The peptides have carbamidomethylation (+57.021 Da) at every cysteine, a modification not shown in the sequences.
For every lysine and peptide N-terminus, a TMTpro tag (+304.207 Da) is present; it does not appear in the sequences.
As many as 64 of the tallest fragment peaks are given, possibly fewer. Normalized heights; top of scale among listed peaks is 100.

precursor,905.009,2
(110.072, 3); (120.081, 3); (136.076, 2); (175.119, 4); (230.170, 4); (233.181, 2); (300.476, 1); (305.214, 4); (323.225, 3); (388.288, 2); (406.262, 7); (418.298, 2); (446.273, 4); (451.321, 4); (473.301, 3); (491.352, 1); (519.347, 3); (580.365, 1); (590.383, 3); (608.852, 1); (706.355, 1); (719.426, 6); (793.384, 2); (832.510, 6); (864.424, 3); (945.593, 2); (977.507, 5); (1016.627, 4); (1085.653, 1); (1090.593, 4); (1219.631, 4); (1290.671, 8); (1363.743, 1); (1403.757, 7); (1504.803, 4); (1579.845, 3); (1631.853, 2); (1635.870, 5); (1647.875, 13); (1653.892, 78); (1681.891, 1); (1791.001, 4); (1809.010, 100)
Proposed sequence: TIAEILASMEIASR
Conf.: 99%
Modifications: only the fixed ones
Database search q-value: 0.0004
Protein match: Stabilin-1-like isoform X1 (LOC103049533, A0A9F2WK09)
Residues: 129-142
Organism: Python bivittatus
Precursor neutral mass: 1808.003 Da
Residues the ladder does not order: M9-E10, I11-S13
Annotation: y1 175.119, intact tag 305.214, b1 406.262, y4 446.273, a2 491.352, b2 519.347, b3 590.383, y6 706.355, b4 719.426, y7 793.384, b5 832.510, y8 864.424, b6 945.593, y9 977.507, b7 1016.627, b8-H2O 1085.653, y10 1090.593, y11 1219.631, y12 1290.671, b10 1363.743, y13 1403.757, parent 1809.010

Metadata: Sample origin: Python bivittatus. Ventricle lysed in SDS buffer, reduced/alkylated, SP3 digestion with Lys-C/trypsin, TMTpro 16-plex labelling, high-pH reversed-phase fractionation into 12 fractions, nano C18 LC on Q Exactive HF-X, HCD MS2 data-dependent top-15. Sample conditions: material: heart ventricle tissue; mixed: pooled feeding timepoints (TMT multiplex). Peptides were produced with trypsin as the protease. The peptides were measured on Q Exactive HF-X. Fragment m/z values are singly charged equivalents where a charge could be assigned, and as recorded otherwise.